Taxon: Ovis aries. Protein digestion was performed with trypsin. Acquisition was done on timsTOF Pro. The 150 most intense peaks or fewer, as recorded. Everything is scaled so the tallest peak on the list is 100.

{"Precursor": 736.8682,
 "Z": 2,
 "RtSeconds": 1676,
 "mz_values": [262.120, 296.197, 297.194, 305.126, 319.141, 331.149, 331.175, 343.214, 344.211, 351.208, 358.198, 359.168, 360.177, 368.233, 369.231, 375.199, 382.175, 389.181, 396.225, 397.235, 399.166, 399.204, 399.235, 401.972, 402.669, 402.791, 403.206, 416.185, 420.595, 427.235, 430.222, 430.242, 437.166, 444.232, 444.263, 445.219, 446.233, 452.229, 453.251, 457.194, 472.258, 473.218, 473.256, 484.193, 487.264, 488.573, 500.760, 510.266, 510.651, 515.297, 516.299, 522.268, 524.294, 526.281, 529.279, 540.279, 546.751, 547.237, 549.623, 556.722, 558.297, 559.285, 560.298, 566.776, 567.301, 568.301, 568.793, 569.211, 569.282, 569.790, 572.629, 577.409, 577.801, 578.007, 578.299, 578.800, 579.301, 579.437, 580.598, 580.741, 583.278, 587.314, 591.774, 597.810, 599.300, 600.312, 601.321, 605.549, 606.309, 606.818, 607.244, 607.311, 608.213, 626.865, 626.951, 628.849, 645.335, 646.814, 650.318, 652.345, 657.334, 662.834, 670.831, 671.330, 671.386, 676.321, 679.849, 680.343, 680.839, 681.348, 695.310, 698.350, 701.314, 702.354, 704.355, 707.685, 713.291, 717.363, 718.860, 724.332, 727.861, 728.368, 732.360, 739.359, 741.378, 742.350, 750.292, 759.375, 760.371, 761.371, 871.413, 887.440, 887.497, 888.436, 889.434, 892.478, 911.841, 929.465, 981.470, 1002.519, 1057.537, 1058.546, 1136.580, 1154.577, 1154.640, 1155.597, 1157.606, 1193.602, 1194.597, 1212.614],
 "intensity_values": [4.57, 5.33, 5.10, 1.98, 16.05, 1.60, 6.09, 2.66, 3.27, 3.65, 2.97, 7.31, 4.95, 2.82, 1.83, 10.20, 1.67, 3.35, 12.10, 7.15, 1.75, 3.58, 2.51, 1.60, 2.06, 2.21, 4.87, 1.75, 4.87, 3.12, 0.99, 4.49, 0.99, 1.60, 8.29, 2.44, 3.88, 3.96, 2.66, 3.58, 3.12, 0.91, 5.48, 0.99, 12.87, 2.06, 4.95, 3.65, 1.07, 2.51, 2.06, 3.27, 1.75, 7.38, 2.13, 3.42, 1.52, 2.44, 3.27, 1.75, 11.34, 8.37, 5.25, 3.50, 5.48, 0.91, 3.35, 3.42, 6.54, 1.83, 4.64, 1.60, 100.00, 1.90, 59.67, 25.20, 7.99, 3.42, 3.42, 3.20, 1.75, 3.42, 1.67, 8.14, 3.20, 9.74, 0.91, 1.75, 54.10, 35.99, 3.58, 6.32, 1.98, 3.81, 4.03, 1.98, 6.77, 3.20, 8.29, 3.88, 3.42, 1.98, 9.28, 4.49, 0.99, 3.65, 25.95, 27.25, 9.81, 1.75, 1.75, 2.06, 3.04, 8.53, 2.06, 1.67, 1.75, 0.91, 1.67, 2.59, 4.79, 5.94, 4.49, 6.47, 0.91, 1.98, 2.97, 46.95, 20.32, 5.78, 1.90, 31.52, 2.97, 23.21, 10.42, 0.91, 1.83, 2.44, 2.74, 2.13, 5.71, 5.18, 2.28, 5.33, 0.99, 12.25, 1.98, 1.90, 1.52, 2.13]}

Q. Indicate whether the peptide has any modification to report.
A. The answer is yes: carbamylation on the N-terminus.

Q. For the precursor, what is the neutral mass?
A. 1471.722 Da, where the mass equals 2 times (m/z − 1.00728).

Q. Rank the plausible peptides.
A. [Carbamyl]-AFGPGLQGGSAGSPAR - 90%

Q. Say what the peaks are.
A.
y13²⁺	577.80
y13²⁺+i	578.30
y14²⁺	606.31
y9	759.38
y10	887.44
y15²⁺	679.85
y13²⁺+2i	578.80
y10+i	888.44
b3	319.14
y5	487.26
int(PGLQ)	396.23
y6	558.30
y10+2i	889.43
y15-H2O²⁺	670.83
y8	702.35
y14-NH3²⁺	597.81
y13²⁺+3i	579.30
y7	645.34
y13-NH3²⁺	569.28
precursor-NH3²⁺	728.37
y12	1057.54
y13	1154.58
y12+i	1058.55
y11²⁺	500.76
precursor-H2O²⁺	727.86
b2	262.12
y4	430.24
y15-H2O²⁺+i	671.33
int(PGLQGG)	510.27
y6-H2O	540.28
y13-H2O²⁺	568.79
y3	343.21
a5	445.22
y13-H2O	1136.58
y12²⁺	529.28
y9-NH3	742.35
y14-H2O	1193.60
y14-H2O+i	1194.60
b5	473.22
y9-H2O	741.38

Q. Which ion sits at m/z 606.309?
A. The peak at m/z 606.309 is assigned to y14²⁺, which represents the last 14 residues (GPGLQGGSAGSPAR), charge 2+.

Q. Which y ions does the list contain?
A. y3, y4, y5, y6, y7, y8, y9, y10, y11, y12, y13, y14 and y15.

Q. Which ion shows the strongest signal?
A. The signal at m/z 577.801 corresponds to y13²⁺, namely the last 13 residues (PGLQGGSAGSPAR), charge 2+.